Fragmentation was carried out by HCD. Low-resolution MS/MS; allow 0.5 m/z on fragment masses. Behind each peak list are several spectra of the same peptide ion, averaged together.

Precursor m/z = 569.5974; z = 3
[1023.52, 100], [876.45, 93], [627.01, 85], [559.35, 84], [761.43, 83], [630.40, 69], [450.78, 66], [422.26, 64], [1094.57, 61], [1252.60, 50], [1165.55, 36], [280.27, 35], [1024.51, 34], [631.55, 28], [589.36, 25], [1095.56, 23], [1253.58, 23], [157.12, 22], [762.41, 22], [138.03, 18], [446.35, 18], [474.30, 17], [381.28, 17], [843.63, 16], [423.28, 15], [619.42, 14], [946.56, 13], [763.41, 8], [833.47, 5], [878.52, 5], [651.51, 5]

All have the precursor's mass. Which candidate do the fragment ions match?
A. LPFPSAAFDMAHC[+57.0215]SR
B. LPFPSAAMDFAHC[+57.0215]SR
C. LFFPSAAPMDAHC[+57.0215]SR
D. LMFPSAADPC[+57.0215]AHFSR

Answer: A
Series b and y, matched ions: 13 for A, 10 for B, 5 for C and 1 for D.

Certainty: secure
Explained peaks:
| m/z | ion |
|---|---|
| 157.12 | y(1)-H2O |
| 280.27 | y(4)++ |
| 381.28 | y(6)++ |
| 422.26 | y(3) |
| 423.28 | y(3) 13C |
| 450.78 | y(12)+++ |
| 559.35 | y(4) |
| 627.01 | y(11)++ |
| 630.40 | y(5) |
| 631.55 | y(5) 13C |
| 761.43 | y(6) |
| 762.41 | y(6) 13C |
| 876.45 | y(7) |
| 946.56 | b(9) |
| 1023.52 | y(8) |
| 1024.51 | y(8) 13C |
| 1094.57 | y(9) |
| 1095.56 | y(9) 13C |
| 1165.55 | y(10) |
| 1252.60 | y(11) |
| 1253.58 | y(11) 13C |